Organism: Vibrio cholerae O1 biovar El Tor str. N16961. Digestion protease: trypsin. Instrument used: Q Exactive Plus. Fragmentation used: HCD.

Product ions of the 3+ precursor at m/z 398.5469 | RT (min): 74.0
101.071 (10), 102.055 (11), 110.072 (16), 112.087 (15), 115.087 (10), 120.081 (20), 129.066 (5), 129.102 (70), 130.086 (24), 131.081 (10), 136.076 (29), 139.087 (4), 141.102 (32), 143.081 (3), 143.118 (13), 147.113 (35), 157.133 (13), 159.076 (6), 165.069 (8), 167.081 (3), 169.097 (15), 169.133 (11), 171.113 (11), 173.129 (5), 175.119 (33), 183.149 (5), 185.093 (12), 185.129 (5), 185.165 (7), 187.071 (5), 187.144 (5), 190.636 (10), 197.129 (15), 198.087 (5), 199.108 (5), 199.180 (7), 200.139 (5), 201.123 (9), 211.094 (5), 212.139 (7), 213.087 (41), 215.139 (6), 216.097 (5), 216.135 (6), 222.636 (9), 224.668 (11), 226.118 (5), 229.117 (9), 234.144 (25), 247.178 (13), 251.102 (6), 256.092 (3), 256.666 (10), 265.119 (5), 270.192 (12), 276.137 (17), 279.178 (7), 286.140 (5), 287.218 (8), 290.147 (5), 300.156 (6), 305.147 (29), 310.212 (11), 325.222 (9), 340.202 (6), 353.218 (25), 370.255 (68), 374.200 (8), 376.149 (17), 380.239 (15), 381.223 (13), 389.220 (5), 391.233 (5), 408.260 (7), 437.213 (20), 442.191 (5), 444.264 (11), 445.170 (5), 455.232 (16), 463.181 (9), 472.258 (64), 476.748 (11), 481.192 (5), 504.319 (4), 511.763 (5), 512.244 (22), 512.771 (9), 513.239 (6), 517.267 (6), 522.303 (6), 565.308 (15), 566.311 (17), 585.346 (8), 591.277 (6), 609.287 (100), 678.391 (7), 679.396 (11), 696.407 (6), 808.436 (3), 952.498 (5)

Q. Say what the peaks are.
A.
| m/z | ion |
|---|---|
| 147.11 | y1 +K |
| 234.14 | y2 +S |
| 199.11 | y3^2 +Y |
| 609.29 | y5 +PD |
| 305.15 | y5^2 |
| 276.14 | b2 +M(+15.99)K |
| 472.26 | b4 +PV |
| 585.35 | b5 +L |
| 129.10 | y1-H2O |
| 130.09 | y1-NH3 |
| 216.14 | y2-H2O |
| 591.28 | y5-H2O |
| 212.14 | b2-CH4SO |
| 408.26 | b4-CH4SO |
| 455.23 | b4-NH3 |
| 444.26 | a4 |
| 310.21 | internal PVL |
| 325.22 | internal KPV |
| 376.15 | internal PDY |
| 463.18 | internal PDYS |
| 136.08 | imm Y |

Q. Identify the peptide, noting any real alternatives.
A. M(+15.99)KPVLPDYSK 0.99

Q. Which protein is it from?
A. Bifunctional protein HldE (hldE, A5F5J2), residues 1 to 10.